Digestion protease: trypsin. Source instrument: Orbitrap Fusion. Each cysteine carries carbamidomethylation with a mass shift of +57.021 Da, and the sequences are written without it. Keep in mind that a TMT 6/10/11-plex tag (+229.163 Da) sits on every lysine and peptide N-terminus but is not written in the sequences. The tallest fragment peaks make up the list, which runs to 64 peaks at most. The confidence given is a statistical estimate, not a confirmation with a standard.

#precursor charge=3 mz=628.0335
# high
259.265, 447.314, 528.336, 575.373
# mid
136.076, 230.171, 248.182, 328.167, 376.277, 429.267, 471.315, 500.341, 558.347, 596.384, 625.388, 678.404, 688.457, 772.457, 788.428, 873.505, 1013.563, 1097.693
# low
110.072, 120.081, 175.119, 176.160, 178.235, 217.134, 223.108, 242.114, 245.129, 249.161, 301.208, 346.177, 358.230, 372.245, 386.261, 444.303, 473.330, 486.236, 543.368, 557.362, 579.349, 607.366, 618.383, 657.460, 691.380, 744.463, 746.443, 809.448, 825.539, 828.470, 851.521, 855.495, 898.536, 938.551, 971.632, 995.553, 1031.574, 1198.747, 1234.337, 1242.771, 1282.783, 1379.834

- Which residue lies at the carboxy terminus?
  K, lysine.

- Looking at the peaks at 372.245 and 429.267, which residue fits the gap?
  The step is 57.022; glycine (G) has residue mass 57.021 and matches it.

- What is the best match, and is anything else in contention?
  AAGVPFTASYIQAK
How sure: secure

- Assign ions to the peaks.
  528.34 [b4]; 447.31 [y2]; 575.37 [y3]; 376.28 [y1]; 230.17 [cleaved tag]; 772.46 [b6]; 429.27 [b3]; 136.08 [imm Y]; 500.34 [a4]; 1013.56 [b9-H2O]; 328.17 [internal-PFT-H2O]; 688.46 [y4]; 625.39 [b5]; 558.35 [y3-NH3]; 873.51 [b7]; 855.50 [b7-H2O]; 557.36 [y3-H2O]; 1031.57 [b9]; 851.52 [y5]; 120.08 [imm F]; 938.55 [y6]; 346.18 [internal-PFT]; 744.46 [a6]; 217.13 [internal-PF-CO]; 245.13 [internal-PF]; 372.25 [b2]; 301.21 [b1]

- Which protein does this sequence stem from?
  Protein CotJC (cotJC, Q45538), residues 108 to 121.